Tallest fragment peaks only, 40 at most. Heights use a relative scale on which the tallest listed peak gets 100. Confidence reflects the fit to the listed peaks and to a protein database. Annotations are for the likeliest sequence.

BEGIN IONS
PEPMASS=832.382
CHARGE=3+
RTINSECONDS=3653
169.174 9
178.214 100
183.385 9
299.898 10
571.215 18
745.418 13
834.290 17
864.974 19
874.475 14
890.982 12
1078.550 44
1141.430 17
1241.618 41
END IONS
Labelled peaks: 745.42 is y6, 1078.55 is y9, 1241.62 is y10, 1141.43 is b10, 571.22 is b10++
Likeliest peptide: GNHETDNMNQIYGFEGEVK[+114.0429]AK [85%]
PTMs: a diglycine remnant of ubiquitin on K19; Elemental formula: C105H159N31O38S; Source protein: Serine/threonine-protein phosphatase 5 (PPP5C, P53041); Location: 302-322; Neutral mass: 2494.124 Da; Order not fixed by the main ion series: G1-Q10, G13-E15, G16-K21

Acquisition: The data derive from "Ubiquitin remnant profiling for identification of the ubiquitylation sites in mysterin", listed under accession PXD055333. The sample was taken from Homo sapiens. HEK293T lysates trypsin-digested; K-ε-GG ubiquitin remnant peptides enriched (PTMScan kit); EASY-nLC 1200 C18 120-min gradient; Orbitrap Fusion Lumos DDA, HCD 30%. Conditions of this sample: strain: HEK293T; material: cells; genotype: mysterin RZ finger mutant (H4509A) overexpression; extract: K-ε-GG ubiquitin remnant peptide enrichment. Enzyme used for proteolysis: trypsin. Run on Orbitrap Fusion Lumos, fragmented with HCD.